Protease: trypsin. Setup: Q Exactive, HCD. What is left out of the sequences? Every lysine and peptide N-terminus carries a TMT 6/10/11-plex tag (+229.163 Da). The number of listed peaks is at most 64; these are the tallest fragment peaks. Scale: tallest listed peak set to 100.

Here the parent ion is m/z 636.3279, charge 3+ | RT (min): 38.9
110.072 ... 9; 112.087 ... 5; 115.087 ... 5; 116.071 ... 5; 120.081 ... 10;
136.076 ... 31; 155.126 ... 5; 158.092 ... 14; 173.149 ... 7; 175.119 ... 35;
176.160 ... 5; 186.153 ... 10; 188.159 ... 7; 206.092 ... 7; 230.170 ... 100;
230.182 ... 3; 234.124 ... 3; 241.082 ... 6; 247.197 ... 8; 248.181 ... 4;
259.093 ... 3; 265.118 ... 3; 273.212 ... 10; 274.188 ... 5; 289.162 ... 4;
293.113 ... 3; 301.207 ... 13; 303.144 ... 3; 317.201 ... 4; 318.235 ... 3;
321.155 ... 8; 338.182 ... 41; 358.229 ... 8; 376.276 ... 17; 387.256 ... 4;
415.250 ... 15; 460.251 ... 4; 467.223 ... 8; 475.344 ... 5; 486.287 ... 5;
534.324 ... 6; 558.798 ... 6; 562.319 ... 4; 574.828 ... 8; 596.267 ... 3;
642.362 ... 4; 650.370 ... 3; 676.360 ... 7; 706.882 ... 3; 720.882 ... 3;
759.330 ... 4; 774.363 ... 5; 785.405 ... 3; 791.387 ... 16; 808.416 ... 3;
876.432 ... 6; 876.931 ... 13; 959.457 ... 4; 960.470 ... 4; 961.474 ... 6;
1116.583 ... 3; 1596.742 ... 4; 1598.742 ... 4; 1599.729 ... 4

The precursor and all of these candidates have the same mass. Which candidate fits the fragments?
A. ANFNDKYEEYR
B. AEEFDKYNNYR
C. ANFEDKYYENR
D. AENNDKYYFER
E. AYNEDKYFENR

A. b and y ion matches: 15 for A, 4 for B, 5 for C, 2 for D and 3 for E.

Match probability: 0.99
Fragment annotation: y1 = 175.119, y2 = 338.182, y3 = 467.223, y4 = 596.267, y5 = 759.330, y6 = 1116.583, y6^2+ = 558.798, b1 = 301.207, b2 = 415.250, b3 = 562.319, b4 = 676.360, b5 = 791.387, b6^2+ = 574.828, b8^2+ = 720.882, b9^2+ = 785.405, y1-NH3 = 158.092, y2-NH3 = 321.155, b5-NH3 = 774.363, a1 = 273.212, a2 = 387.256, a3 = 534.324, int EE-H2O = 241.082, int EE = 259.093, int YE-CO = 265.118, int YE = 293.113, int KYE = 650.370, immonium R-NH3 = 112.087, immonium F = 120.081, immonium Y = 136.076, cleaved tag = 230.170